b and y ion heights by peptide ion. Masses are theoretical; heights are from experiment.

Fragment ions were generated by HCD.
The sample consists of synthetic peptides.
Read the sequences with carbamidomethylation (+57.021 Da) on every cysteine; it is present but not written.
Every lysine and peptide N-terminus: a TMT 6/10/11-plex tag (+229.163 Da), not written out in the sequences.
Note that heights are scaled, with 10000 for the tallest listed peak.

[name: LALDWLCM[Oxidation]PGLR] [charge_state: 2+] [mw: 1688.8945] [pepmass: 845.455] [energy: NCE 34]
mass/charge,norm. int.,label
175.119,2400,y_1
288.203,200,y_2
343.254,5098,b_1
414.291,3999,b_2
442.277,1899,y_4
527.375,2100,b_3
589.313,200,y_5
642.402,10000,b_4
749.343,500,y_6
828.482,2100,b_5
862.427,400,y_7
941.566,2100,b_6
1048.507,2000,y_8
1101.596,1400,b_7
1163.534,600,y_9
1248.632,500,b_8
1276.618,400,y_10
1347.655,700,y_11

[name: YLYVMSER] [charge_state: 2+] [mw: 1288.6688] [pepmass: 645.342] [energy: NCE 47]
mass/charge,norm. int.,label
175.119,9399,y_1
304.162,1000,y_2
391.194,1000,y_3
393.234,10000,b_1
506.318,9902,b_2
522.234,800,y_4
621.302,600,y_5
669.381,6802,b_3
768.449,1300,b_4
784.366,500,y_6
897.450,600,y_7
899.490,200,b_5

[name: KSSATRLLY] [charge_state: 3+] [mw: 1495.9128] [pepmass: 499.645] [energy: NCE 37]
mass/charge,norm. int.,label
182.081,6664,y_1
294.218,3332,b_1++
295.165,2776,y_2
337.734,1666,b_2++
381.250,3332,b_3++
416.768,10000,b_4++
467.292,9444,b_5++
545.343,1666,b_6++
564.350,1111,y_4
665.398,1111,y_5
736.435,2222,y_6
823.467,2776,y_7
910.499,7220,y_8

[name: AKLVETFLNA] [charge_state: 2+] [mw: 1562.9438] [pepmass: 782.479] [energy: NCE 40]
mass/charge,norm. int.,label
204.098,1000,y_2
301.207,600,b_1
317.182,100,y_3
500.334,9302,b_5++
550.858,10000,b_6++
624.392,3301,b_7++
658.465,1100,b_2
680.934,600,b_8++
737.955,300,b_9++
771.549,1000,b_3
870.618,700,b_4
999.660,1100,b_5
1100.708,800,b_6
1247.776,200,b_7

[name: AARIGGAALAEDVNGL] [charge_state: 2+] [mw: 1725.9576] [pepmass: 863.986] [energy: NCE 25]
mass/charge,norm. int.,label
189.123,300,y_2
301.207,300,b_1
303.166,900,y_3
372.244,100,b_2
402.235,100,y_4
449.277,100,b_8++
505.819,500,b_9++
517.262,300,y_5
528.346,100,b_3
541.338,600,b_10++
605.859,1600,b_11++
641.430,200,b_4
646.304,100,y_6
663.372,10000,b_12++
698.451,200,b_5
712.907,5298,b_13++
717.341,300,y_7
769.928,6602,b_14++
798.439,3999,b_15++
826.510,400,b_7
830.425,200,y_8
897.547,400,b_8
1010.631,800,b_9
1081.668,500,b_10
1210.711,400,b_11
1325.737,900,b_12
1424.806,800,b_13
1426.765,200,y_15

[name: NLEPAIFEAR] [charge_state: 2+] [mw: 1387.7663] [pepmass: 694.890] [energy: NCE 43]
mass/charge,norm. int.,label
175.119,6699,y_1
246.156,10000,y_2
344.213,7598,b_1
375.199,600,y_3
402.224,100,y_7++
457.297,3201,b_2
522.267,600,y_4
586.340,5400,b_3
635.351,300,y_5
683.393,700,b_4
706.388,200,y_6
754.430,3701,b_5
803.441,4700,y_7
867.514,1400,b_6
932.484,500,y_8
1014.582,300,b_7
1045.568,600,y_9
1143.625,200,b_8

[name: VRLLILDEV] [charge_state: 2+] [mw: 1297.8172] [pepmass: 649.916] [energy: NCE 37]
mass/charge,norm. int.,label
118.086,400,y_1
247.129,100,y_2
356.258,600,b_4++
412.800,1300,b_5++
469.342,1300,b_6++
485.340,300,b_2
526.855,10000,b_7++
591.376,2900,b_8++
711.508,500,b_4
824.592,800,b_5
937.676,400,b_6
970.593,200,y_8
1052.703,1000,b_7
1181.745,300,b_8

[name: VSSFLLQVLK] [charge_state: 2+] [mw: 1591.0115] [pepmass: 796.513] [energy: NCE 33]
mass/charge,norm. int.,label
329.239,7798,b_1
376.276,10000,y_1
416.271,3201,b_2
489.360,6699,y_2
503.303,2800,b_3
588.428,5000,y_3
650.371,3899,b_4
716.487,5498,y_4
763.455,7202,b_5
829.571,5698,y_5
876.539,5498,b_6
942.655,2600,y_6
1004.598,4800,b_7
1089.723,1500,y_7
1103.666,3701,b_8
1176.755,1500,y_8
1216.750,2300,b_9
1263.787,4399,y_9